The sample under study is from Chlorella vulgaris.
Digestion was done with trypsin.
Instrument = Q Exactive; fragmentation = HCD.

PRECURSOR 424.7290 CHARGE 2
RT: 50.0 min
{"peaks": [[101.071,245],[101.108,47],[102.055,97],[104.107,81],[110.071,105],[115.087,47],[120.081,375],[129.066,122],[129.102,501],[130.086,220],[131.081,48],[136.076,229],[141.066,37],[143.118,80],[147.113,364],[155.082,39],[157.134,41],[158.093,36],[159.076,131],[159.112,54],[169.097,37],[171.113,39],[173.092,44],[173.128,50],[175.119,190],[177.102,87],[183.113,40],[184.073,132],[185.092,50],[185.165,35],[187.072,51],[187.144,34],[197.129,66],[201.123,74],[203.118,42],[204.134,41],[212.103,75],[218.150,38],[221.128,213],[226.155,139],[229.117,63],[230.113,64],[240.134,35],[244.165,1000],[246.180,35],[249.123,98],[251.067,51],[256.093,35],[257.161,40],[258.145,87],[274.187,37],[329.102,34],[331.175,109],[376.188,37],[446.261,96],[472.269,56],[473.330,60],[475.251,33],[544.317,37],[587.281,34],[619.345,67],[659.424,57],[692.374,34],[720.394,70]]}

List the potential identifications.
GATFLDPK
Est. probability: 95%

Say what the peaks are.
101.07 -> a2; 101.11 -> Imm-K; 120.08 -> Imm-F; 129.07 -> b2; 129.10 -> y1-H2O; 130.09 -> y1-NH3; 147.11 -> y1; 155.08 -> int. AT-H2O; 173.09 -> int. AT; 201.12 -> int. LD-CO; 212.10 -> b3-H2O; 221.13 -> int. TF-CO; 226.16 -> y2-H2O; 229.12 -> int. LD; 230.11 -> b3; 244.17 -> y2; 249.12 -> int. TF; 376.19 -> int. FLD; 587.28 -> b6-H2O; 619.35 -> y5; 720.39 -> y6

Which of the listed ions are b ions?
b2 and b3.